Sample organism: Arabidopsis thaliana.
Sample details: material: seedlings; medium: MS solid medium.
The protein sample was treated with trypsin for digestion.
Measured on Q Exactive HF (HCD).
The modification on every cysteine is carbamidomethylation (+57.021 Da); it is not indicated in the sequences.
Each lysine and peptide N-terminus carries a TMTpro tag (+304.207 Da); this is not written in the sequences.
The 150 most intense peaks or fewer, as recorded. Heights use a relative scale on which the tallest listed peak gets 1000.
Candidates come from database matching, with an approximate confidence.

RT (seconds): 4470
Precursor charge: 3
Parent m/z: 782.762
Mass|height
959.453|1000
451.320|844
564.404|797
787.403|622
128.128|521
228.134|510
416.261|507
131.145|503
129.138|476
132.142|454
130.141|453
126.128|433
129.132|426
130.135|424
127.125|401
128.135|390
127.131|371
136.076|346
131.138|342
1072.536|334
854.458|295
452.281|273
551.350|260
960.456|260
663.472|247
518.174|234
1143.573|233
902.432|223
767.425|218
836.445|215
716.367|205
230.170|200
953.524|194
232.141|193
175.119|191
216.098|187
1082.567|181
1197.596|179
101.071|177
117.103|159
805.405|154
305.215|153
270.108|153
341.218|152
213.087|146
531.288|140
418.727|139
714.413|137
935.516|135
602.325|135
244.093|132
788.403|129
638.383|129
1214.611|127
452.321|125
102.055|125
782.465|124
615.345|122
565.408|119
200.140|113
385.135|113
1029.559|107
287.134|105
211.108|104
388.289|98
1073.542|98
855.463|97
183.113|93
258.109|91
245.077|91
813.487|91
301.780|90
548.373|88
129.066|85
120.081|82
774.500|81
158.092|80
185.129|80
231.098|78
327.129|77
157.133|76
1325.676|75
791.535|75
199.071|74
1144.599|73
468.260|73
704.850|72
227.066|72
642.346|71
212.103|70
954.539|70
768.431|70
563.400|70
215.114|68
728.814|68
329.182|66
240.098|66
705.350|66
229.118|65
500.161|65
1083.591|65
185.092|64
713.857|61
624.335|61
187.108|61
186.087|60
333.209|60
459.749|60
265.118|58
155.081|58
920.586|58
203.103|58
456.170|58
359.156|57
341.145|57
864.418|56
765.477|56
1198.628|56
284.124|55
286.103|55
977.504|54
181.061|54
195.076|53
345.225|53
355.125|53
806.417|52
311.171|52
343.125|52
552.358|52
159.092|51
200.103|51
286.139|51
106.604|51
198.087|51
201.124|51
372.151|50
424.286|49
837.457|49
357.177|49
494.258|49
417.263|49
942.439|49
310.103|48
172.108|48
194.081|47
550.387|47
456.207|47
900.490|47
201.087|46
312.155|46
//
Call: FVSESVEDQTEQVLK - 0.99
Molecular formula: C91[13C]14H170N20[15N]4O35
Bonds covered: 12 of 14
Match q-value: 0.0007
Protein's organism: Arabidopsis thaliana
Residues whose order the peaks leave open: Q9-E11
Identified fragments: 451.320 is y1+, 564.404 is y2+, 128.128 is reporter, 131.145 is reporter, 129.138 is reporter, 132.142 is reporter, 130.141 is reporter, 126.128 is reporter, 129.132 is reporter, 130.135 is reporter, 127.125 is reporter, 128.135 is reporter, 127.131 is reporter, 131.138 is reporter, 854.458 is b5+, 452.281 is b1+, 551.350 is b2+, 663.472 is y3+, 767.425 is b4+, 836.445 is b5-H2O+, 953.524 is b6+, 1082.567 is b7+, 1197.596 is b8+, 101.071 is Imm-Q, 305.215 is tag ion, 341.218 is int QVL, 935.516 is b6-H2O+, 638.383 is b3+, 452.321 is y1+ 13C, 102.055 is Imm-E, 565.408 is y2+ 13C, 855.463 is b5+ 13C, 120.081 is Imm-F, 774.500 is y4-NH3+, 791.535 is y4+, 768.431 is b4+ 13C, 359.156 is int QTE, 341.145 is int QTE-H2O, 552.358 is b2+ 13C, 424.286 is a1+, 357.177 is int EQV